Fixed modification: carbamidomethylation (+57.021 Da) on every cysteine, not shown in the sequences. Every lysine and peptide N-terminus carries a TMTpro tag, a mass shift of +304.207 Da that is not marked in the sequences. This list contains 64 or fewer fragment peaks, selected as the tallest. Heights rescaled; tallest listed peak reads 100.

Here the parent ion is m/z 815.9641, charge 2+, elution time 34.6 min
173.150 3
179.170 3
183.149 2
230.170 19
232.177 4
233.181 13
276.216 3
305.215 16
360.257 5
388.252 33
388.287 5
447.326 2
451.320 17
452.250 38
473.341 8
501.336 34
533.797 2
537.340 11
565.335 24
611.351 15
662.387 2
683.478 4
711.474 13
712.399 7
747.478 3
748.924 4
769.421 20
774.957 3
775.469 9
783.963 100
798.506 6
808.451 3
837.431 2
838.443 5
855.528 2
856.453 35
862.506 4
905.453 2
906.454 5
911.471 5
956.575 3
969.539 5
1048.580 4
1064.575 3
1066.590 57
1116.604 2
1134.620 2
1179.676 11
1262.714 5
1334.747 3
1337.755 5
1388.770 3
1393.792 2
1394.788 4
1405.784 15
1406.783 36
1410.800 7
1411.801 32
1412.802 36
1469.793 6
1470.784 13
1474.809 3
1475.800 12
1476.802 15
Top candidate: M[Oxidation]LPISGTCK, 99%
Mods: oxidation on M1
Molecular formula: C58[13C]14H125N13[15N]4O20S2
Precursor error: +3.5 ppm
Cleavages seen: 8 of 8
Protein: THUMP domain-containing protein 1 (THUMPD1, Q9NXG2)
Residues: 162-170
Species: Homo sapiens
Order not shown by the fragments: none
Annotation:
  451.320 y1
  611.351 y2
  712.399 y3
  769.421 y4
  856.453 y5
  969.539 y6
  1066.590 y7
  533.797 y7++
  1179.676 y8
  452.250 b1
  565.335 b2
  662.387 b3
  775.469 b4
  862.506 b5
  838.443 y5-H2O
  1048.580 y7-H2O
  501.336 b2-CH4SO
  711.474 b4-CH4SO
  798.506 b5-CH4SO
  855.528 b6-CH4SO
  956.575 b7-CH4SO
  1116.604 b8-CH4SO
  537.340 a2
  747.478 a4
  783.963 prec-CH4SO++
  305.215 tag ion

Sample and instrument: Material from Homo sapiens was analysed. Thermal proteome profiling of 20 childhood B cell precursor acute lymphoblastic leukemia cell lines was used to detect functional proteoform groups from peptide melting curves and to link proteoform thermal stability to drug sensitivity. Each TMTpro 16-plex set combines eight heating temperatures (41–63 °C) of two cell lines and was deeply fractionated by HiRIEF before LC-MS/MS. Sample conditions: material: cells; health: childhood B cell precursor acute lymphoblastic leukemia; extract: soluble protein after heat treatment; fraction: 56. Protease used: trypsin. How were the spectra acquired? On Q Exactive HF, using HCD.